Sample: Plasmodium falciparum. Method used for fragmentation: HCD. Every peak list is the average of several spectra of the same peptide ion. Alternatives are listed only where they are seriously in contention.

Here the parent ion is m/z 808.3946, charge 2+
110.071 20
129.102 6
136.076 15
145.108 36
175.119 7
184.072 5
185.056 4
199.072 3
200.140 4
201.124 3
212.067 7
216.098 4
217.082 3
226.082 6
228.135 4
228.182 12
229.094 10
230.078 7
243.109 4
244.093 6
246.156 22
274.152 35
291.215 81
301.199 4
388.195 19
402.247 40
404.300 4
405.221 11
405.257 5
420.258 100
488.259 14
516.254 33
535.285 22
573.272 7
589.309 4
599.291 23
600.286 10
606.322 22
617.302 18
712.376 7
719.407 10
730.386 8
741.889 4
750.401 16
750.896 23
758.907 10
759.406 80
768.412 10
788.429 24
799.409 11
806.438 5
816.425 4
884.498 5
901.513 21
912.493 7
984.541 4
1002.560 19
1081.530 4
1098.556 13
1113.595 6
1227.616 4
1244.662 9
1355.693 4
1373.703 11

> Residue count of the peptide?
Its length is 11 residues.

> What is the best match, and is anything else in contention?
[+144.1021]-ENQTIS[+79.9663]LADEK[+144.1021]
Conf.: 0.99
Other contenders: none

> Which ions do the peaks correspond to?
y(2) at 420.258 | y(1) at 291.215 | prec-98^2 at 759.406 | y(2)-18 at 402.247 | cleaved tag at 145.108 | b(1) at 274.152 | b(3) at 516.254 | y(6)-98 at 788.429 | b(4)-18 at 599.291 | y(3) at 535.285 | a(1) at 246.156 | y(4) at 606.322 | y(7)-98 at 901.513 | y(8)-98 at 1002.560 | b(2) at 388.195 | b(4) at 617.302 | a(3) at 488.259 | b(9)-98 at 1098.556 | y(5) at 719.407 | b(4)-18+i at 600.286 | y(10)-98 at 1244.662 | b(5) at 730.386 | b(7)-98 at 912.493 | b(5)-18 at 712.376 | int. NQ at 243.109 | a(4) at 589.309